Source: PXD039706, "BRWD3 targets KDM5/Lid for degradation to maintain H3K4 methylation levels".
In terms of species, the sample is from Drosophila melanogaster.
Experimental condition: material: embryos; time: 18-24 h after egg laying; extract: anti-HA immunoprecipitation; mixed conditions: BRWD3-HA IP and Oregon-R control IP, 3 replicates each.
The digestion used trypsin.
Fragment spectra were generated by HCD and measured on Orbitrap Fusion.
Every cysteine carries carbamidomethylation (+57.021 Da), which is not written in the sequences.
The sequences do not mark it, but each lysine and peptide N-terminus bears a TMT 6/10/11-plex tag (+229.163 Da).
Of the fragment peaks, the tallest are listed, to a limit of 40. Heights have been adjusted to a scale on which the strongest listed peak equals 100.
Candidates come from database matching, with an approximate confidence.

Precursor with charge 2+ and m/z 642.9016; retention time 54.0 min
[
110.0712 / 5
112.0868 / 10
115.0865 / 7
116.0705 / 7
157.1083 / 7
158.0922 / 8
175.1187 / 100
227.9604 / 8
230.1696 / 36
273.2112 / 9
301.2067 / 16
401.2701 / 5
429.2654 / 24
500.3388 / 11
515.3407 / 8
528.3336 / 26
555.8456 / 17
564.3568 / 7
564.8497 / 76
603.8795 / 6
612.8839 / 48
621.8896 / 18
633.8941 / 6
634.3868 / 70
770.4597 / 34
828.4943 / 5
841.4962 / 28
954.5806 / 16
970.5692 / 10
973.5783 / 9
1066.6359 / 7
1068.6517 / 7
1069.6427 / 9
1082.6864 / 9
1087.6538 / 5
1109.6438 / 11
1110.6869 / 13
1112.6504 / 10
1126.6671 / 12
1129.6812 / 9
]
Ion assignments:
112.0868  Imm-R-NH3
157.1083  y1-H2O
158.0922  y1-NH3
175.1187  y1
230.1696  intact tag
273.2112  a1
301.2067  b1
401.2701  a2
429.2654  b2
500.3388  a3
515.3407  y4
528.3336  b3
555.8456  b8 2+
633.8941  p-H2O 2+
634.3868  p-NH3 2+
770.4597  b5
841.4962  b6
954.5806  b7
1082.6864  a8
1110.6869  b8
Peptide: AQVIEALRR - very high
Mods: only the fixed ones
Molecular formula: C53[13C]4H102N17[15N]O15
Share of listed intensity explained: 62%
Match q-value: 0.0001
Stretches of unproven order: I4-E5